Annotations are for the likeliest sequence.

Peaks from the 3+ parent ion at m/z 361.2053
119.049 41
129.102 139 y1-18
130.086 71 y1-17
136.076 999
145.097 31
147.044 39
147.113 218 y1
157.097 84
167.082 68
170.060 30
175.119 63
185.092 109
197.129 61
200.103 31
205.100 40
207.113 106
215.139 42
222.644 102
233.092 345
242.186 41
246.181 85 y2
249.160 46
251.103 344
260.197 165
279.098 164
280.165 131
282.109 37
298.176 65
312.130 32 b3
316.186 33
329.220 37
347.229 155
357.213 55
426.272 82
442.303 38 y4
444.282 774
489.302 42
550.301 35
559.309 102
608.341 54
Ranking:
#1 SSHLSQPVVK: 0.90
Error: +1.2 ppm
Bond coverage: 4 of 9
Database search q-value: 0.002
Neutral mass: 1080.594 Da
Residues the ladder does not order: S1-H3, L4-Q6, P7-V8

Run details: The study covers Homo sapiens and Mus musculus. The sample: material: pancreatic islets. The protease here was trypsin. Data were collected with HCD fragmentation on Q Exactive.